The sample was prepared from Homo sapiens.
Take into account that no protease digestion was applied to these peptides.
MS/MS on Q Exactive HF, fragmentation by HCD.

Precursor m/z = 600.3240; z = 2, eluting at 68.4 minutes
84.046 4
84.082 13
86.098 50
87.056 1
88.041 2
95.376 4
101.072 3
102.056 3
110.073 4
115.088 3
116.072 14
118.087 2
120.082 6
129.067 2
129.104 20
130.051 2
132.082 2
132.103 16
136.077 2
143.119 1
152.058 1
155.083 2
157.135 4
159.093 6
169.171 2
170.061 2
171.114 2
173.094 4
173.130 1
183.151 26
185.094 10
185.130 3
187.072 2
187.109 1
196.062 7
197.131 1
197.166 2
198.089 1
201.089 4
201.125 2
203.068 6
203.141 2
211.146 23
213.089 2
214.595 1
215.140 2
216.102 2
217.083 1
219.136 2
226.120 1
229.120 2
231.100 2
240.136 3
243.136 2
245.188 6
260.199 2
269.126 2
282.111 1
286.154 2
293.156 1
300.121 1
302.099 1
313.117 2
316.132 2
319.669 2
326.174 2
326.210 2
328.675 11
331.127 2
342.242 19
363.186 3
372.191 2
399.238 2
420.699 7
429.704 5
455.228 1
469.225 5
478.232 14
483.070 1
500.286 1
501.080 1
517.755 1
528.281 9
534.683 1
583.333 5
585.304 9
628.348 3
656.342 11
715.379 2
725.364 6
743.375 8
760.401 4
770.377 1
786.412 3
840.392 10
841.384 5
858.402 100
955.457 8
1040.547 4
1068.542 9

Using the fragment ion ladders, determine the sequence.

The neutral mass is 1198.633 Da for the 2+ precursor at m/z 600.3240.

From the C-terminus, the y series, with water plus one proton (19.018) as its origin:
y1 132.103: +113.085 = L/I
y2 245.188: +113.085 = L/I
y3 342.242: +97.054 = P
From the end of the y ladder to the whole peptide (MH+): 857.40 = unidentified residues

Here is the b series, read from the N-terminus and starting from a proton (1.007):
b2 286.154: +285.147 = tentatively E + R, or V + W, order unknown
b3 399.238: +113.084 = L/I
b4 528.281: +129.043 = E
b5 585.304: +57.023 = G
b6 656.342: +71.038 = A
b7 743.375: +87.033 = S
b8 858.402: +115.027 = D
b9 955.457: +97.055 = P
b10 1068.542: +113.085 = L/I
Between the last b ion and the whole peptide (MH+ - H2O): 113.09 = L/I

Partial sequence: <gap 285.147>LEGASDPLL. L = Leu or Ile.

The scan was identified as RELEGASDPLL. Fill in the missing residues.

RE weighs 285.144, for the gap of 285.147.
The peptide's calculated mass is 1198.619 Da.

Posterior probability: 99%
Peak annotations: 84.046 [imm(E-H2O)], 86.098 [imm(L/I)], 88.041 [imm(D)], 101.072 [internal-GA-CO], 102.056 [imm(E)], 129.067 [internal-GA], 132.103 [y1], 183.151 [internal-PL-CO], 185.094 [internal-DP-CO], 187.072 [internal-EG], 198.089 [internal-GAS-H2O], 203.068 [internal-SD], 211.146 [internal-PL], 213.089 [internal-DP], 215.140 [internal-EL-CO], 216.102 [internal-GAS], 243.136 [internal-EL], 245.188 [y2], 269.126 [b2-NH3], 282.111 [internal-SDP-H2O], 286.154 [b2], 293.156 [b5^2+], 300.121 [internal-SDP], 319.669 [b6-H2O^2+], 326.174 [internal-DPL], 328.675 [b6^2+], 331.127 [internal-GASD], 342.242 [y3], 363.186 [b7-H2O^2+], 372.191 [b7^2+], 399.238 [b3], 420.699 [b8-H2O^2+], 429.704 [b8^2+], 469.225 [b9-H2O^2+], 478.232 [b9^2+], 500.286 [a4], 528.281 [b4], 585.304 [b5], 628.348 [a6], 656.342 [b6], 715.379 [a7], 725.364 [b7-H2O], 743.375 [b7], 840.392 [b8-H2O], 841.384 [b8-NH3], 858.402 [b8], 955.457 [b9], 1040.547 [a10], 1068.542 [b10]